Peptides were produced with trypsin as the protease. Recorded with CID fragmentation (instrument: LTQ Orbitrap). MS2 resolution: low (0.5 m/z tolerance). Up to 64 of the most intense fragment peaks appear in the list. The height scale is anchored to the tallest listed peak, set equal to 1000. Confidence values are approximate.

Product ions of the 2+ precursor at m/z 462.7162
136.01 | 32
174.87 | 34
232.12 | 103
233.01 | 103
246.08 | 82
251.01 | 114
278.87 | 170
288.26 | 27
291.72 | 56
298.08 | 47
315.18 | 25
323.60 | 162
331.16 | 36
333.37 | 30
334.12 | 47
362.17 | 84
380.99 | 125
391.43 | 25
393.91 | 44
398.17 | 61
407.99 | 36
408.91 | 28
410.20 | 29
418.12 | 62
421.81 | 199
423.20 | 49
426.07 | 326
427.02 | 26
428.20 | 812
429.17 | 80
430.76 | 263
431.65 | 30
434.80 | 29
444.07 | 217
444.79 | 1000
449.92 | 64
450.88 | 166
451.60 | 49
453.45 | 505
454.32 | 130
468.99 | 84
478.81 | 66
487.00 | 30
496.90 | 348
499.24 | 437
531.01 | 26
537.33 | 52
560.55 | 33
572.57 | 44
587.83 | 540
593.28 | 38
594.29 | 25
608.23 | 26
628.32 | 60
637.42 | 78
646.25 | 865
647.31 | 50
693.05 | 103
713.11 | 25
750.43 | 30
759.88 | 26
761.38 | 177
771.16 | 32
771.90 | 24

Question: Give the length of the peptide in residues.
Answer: Residue count: 8.

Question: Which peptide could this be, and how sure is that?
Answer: YDM[+15.9949]APVGR (confident, 99%)

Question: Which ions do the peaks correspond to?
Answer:
y_2 232.12
y_3 331.16
y_4 428.20
y_5 499.24
y_6 646.25
y_6(2+) 323.60
y_7 761.38
b_3 426.07
y_4-18 410.20
b_3-18 407.99
a_2 251.01
a_3 398.17
precursor-18(2+) 453.45
b_3 M+1 427.02
y_4 M+1 429.17
y_6 M+1 647.31

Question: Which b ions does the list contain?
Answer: b3.